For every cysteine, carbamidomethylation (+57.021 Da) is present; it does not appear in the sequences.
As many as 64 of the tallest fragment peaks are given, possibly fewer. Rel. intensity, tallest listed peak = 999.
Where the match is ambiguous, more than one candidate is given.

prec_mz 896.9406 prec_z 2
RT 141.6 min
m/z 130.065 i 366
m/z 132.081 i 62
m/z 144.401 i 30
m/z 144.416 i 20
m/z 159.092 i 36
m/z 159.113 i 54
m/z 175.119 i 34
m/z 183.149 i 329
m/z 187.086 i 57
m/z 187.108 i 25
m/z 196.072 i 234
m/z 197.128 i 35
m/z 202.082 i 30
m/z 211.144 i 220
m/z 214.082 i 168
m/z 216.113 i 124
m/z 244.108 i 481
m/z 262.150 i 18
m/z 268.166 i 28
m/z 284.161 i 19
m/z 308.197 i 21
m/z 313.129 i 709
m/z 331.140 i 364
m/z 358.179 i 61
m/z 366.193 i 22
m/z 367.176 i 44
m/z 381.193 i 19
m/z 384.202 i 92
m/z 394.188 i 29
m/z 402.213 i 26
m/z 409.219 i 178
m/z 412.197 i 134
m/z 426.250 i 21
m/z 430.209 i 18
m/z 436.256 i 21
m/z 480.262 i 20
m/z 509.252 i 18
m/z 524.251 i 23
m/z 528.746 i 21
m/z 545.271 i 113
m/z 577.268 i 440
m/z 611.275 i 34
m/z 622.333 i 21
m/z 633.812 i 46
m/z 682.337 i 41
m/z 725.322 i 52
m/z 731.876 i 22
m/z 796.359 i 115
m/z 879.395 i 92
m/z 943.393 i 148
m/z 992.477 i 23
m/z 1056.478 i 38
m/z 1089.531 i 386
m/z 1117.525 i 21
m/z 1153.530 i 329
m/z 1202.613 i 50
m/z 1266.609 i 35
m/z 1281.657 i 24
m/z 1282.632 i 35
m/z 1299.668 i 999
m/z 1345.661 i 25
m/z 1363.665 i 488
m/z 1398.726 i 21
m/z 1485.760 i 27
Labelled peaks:
1299.668 y12-64
313.129 b3-18
1363.665 y12
244.108 b2
577.268 y10(2+)
1089.531 y10-64
331.140 b3
1153.530 y10
183.149 int PL-28
211.144 int PL
409.219 y3
943.393 y8
412.197 b4-18
216.113 a2
796.359 y7
545.271 y10-64(2+)
879.395 y8-64
358.179 int PIM[Oxidation]
159.113 int SV-28
725.322 y6
1202.613 y11-64
633.812 y11(2+)
682.337 y12(2+)
1056.478 y9
159.092 W immonium
197.128 int VP
1266.609 y11
175.119 y1
611.275 y5
202.082 int NS
1485.760 y14-64
402.213 a4
1345.661 y12-18
187.108 int SV
992.477 y9-64
524.251 y4
731.876 y13(2+)
622.333 b6-18
528.746 y9(2+)
308.197 int PLP
284.161 int SVP
262.150 y2
430.209 b4
509.252 b5-18
Proposed sequence: GWSVPLPIM[Oxidation]ANSDFSR
Est. probability: 99%
Could also be: -
Formula: C80H121N21O24S
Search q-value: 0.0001
Protein match: Large ribosomal subunit protein uL4 (rpl-4, O02056)
Residues: 276-291
Organism: Caenorhabditis elegans
Measured neutral mass: 1791.867 Da
Order taken from the database: G1-W2

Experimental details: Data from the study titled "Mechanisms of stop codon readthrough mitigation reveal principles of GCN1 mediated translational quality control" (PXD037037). Species listed for the study: Caenorhabditis elegans and Homo sapiens. The protease here was trypsin. The fragmentation method was HCD, and the measurements were made on Q Exactive HF.